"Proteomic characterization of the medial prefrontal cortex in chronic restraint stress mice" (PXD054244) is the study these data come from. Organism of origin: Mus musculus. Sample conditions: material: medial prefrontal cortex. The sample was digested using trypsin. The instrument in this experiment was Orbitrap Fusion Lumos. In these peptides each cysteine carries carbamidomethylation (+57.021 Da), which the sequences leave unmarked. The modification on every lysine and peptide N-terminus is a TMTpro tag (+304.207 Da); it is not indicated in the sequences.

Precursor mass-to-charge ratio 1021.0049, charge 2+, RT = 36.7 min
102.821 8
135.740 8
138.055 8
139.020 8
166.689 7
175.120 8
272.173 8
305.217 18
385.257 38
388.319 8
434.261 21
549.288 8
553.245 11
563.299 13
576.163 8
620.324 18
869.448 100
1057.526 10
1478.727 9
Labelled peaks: y1 = 175.12, y2 = 272.17, cleaved tag = 305.22, y3 = 385.26, b1 = 434.26, internal PPGWD = 553.25, b2 = 563.30, b3 = 620.32, y8 = 869.45, b7 = 1057.53, y14 = 1478.73
Match: EEGPPGWDGPSQDLPR
Assignment confidence: confident
Mods: only the fixed ones; Calculated mass: 2039.9873 Da; Precursor error: +3.9 ppm; Explained intensity: 80%; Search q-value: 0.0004; From protein: CUE domain-containing protein 2 (Cuedc2, Q9CXX9); Residues: 184-199; Organism: Mus musculus; Measured neutral mass: 2039.995 Da